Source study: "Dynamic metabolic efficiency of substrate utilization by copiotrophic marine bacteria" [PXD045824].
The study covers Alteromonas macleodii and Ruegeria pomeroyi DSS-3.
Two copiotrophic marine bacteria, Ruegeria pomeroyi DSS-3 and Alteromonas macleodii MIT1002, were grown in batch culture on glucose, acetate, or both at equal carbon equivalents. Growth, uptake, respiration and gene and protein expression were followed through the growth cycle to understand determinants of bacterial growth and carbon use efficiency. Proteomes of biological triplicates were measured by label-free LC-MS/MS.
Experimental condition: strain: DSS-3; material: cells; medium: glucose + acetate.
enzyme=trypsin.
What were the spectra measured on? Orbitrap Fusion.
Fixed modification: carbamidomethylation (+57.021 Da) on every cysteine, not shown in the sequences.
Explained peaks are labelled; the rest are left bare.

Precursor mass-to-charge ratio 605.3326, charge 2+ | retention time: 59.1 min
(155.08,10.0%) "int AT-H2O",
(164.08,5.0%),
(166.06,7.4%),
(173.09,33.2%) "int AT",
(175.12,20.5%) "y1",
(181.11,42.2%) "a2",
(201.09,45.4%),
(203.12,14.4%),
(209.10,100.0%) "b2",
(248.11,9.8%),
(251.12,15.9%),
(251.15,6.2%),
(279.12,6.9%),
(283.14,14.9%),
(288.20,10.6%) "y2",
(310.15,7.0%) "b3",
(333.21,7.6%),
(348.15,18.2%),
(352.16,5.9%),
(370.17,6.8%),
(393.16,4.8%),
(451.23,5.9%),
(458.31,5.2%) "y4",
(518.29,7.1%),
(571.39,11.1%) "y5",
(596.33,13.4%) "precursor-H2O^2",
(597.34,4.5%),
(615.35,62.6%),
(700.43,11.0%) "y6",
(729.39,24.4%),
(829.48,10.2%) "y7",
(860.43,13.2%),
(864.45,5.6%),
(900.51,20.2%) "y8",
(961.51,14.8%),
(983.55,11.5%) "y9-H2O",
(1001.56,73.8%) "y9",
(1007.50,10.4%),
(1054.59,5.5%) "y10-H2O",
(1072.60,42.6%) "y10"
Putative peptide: HATAEEIAVLR (confidence 0.99)
Modified residues: none | Backbone bonds with an ion: 9 of 10 | Protein: Transcriptional regulator, GntR family (SPO1375, Q5LTN8) | Organism: Ruegeria pomeroyi | Neutral mass: 1208.651 Da | Order not shown by the fragments: A8-V9
Another precursor seems to contribute: AEFMNPGQSVK (2+), giving 201.09 is b2, 333.21 is y3, 348.15 is b3, 518.29 is y5, 615.35 is y6, 729.39 is y7, 860.43 is y8, 1007.50 is y9